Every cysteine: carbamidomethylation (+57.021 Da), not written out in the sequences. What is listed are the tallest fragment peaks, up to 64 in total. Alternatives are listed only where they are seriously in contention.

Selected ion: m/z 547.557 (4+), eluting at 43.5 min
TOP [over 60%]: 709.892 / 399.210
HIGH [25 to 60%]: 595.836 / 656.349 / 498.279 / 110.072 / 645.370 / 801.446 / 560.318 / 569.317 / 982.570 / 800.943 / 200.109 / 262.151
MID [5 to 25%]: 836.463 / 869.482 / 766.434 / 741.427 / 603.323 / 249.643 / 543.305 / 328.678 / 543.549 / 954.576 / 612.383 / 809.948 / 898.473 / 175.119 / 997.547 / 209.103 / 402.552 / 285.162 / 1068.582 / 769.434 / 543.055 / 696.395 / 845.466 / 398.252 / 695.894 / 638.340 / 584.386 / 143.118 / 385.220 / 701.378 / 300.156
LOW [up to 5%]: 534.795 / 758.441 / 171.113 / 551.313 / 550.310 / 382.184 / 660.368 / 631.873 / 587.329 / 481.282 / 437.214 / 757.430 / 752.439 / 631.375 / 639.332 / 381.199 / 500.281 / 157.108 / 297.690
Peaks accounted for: y1 +R = 175.119, y2 +S = 262.151, y3 +H = 399.210, y3^2 = 200.109, y4 +V = 498.279, y4^2 = 249.643, y5 +A = 569.317, y6 +S = 656.349, y6^2 = 328.678, y7 +I = 769.434, y7^2 = 385.220, y8 +E = 898.473, y9 +V = 997.547, y10 +A = 1068.582, y10^2 = 534.795, y11^2 +H = 603.323, y11^3 = 402.552, b3 +RQL = 398.252, b5 +TL = 612.383, b6 +E = 741.427, b7 +Q = 869.482, b8 +L = 982.570, b9^2 +H = 560.318, b10^2 +A = 595.836, b11^2 +V = 645.370, b12^2 +E = 709.892, b13^2 +I = 766.434, b14^2 +S = 809.948, b15^2 +A = 845.466, y1-H2O = 157.108, y3-H2O = 381.199, y3-NH3 = 382.184, y6-H2O = 638.340, b5-H2O^2 = 297.690, b10-NH3^2 = 587.329, b12-NH3^2 = 701.378, b13-H2O^2 = 757.430, b14-H2O^2 = 800.943, b15-H2O^2 = 836.463, a5 = 584.386, a8 = 954.576, precursor-H2O^4 = 543.055, precursor-NH3^4 = 543.305, int AV-CO = 143.118, int AV = 171.113, int HA = 209.103, int AVE = 300.156, int HAVE = 437.214, imm H = 110.072, b14-H2O^2+i = 801.446
ID: RQLTLEQLHAVEISAVHSR - 0.99
Monoisotopic mass: 2186.1920 Da
Matched intensity: 94%
Protein match: Tudor-interacting repair regulator protein (NUDT16L1, Q9BRJ7)
Protein positions: 115-133
Protein's organism: Homo sapiens
Stretches of unproven order: R1-L3, T4-L5

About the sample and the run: The sample is from Homo sapiens. Frag. method: HCD.